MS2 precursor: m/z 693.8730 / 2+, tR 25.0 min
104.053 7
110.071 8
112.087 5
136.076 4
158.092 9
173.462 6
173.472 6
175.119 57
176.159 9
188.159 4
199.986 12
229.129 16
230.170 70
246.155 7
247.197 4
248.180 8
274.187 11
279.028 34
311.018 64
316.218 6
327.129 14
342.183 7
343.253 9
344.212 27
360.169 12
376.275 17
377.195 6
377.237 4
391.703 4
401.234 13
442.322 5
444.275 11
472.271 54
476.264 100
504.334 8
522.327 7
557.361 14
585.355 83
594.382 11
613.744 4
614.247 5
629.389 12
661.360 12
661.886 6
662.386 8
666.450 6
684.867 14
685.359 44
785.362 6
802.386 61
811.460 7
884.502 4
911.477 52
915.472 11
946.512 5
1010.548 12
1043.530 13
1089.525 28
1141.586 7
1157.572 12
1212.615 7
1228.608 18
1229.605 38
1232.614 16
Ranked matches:
- [+229.1629]-NGALPGGDVMAR [high]
Mods: a TMT 6/10/11-plex tag on the N-terminus; Monoisotopic mass: 1385.7288 Da; Precursor error: +1.9 ppm; Matched intensity: 63%; Protein's organism: Oceanidesulfovibrio marinus; Order not shown by the fragments: P5-D8
Fragment matches: 104.05: imm M, 112.09: imm R-NH3, 158.09: y1-NH3, 175.12: y1, 229.13: y2-NH3, 230.17: tag ion, 246.16: y2, 316.22: a1, 327.13: int(PGGD), 344.21: b1, 360.17: y3-NH3, 377.20: y3, 401.23: b2, 444.28: a3, 472.27: b3, 476.26: y4, 557.36: a4, 585.36: b4, 684.87: prec-H2O 2+, 685.36: prec-NH3 2+, 785.36: y8-NH3, 802.39: y8, 911.48: b8, 915.47: y9, 1010.55: b9, 1043.53: y11, 1141.59: b10, 1212.62: b11

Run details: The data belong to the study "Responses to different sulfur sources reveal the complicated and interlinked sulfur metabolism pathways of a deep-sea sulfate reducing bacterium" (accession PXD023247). Sample origin: Oceanidesulfovibrio marinus. Sample conditions: run type: fraction series; strain: CS1; material: cells. Digestion protease: trypsin. MS2 spectra: HCD, acquired on Q Exactive Plus.